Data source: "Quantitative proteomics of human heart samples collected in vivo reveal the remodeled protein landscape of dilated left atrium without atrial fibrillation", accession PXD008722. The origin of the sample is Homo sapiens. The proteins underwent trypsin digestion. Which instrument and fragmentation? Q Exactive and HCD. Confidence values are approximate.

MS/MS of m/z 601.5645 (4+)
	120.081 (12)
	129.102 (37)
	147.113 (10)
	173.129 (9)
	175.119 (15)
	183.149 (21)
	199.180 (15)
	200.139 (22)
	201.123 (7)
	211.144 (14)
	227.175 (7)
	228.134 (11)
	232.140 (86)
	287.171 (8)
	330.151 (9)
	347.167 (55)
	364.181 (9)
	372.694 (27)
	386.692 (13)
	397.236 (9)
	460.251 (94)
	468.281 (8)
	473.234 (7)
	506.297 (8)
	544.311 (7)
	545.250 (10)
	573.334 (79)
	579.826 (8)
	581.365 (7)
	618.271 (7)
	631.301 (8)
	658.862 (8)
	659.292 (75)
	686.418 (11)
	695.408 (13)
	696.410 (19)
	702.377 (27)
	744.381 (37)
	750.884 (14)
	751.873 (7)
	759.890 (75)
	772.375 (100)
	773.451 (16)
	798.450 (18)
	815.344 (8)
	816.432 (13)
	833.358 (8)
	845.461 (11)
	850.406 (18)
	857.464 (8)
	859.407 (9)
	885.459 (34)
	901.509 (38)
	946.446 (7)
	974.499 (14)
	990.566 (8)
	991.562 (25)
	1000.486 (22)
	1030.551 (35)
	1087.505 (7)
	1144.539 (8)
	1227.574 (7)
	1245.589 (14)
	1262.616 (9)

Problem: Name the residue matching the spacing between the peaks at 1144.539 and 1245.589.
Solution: Observed difference: 101.050. Matching residue: threonine (T). Residue mass: 101.048.

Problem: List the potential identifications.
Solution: ERVC[Carbamidomethyl]NLIDSGTKEGASILLDGR (very high)

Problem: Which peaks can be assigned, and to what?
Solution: y1+ (175.119), y2+ (232.140), y3+ (347.167), y4+ (460.251), y5+ (573.334), y5++ (287.171), y6+ (686.418), y7+ (773.451), y9+ (901.509), y10+ (1030.551), y11++ (579.826), y13++ (658.862), y14++ (702.377), y15++ (759.890), y16++ (816.432), b4+ (545.250), b5+ (659.292), b5++ (330.151), b6+ (772.375), b6++ (386.692), b7+ (885.459), b8+ (1000.486), b10+ (1144.539), b11+ (1245.589), b13++ (751.873), b16++ (859.407), y15-H2O++ (750.884), b11-H2O+ (1227.574), b16-H2O++ (850.406), a5+ (631.301), a6+ (744.381), a7+ (857.464), internal-SI-CO (173.129), internal-LI-CO (199.180), internal-NL-CO (200.139), internal-SI (201.123), internal-LI (227.175), internal-NL (228.134)

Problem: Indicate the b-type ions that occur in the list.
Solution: b4, b5, b6, b7, b8, b10, b11, b13 and b16.

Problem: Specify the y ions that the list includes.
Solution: y1, y2, y3, y4, y5, y6, y7, y9, y10, y11, y13, y14, y15 and y16.

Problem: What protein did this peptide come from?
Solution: Methylmalonate-semialdehyde/malonate-semialdehyde dehydrogenase [acylating], mitochondrial (ALDH6A1, Q02252), residues 365 to 386.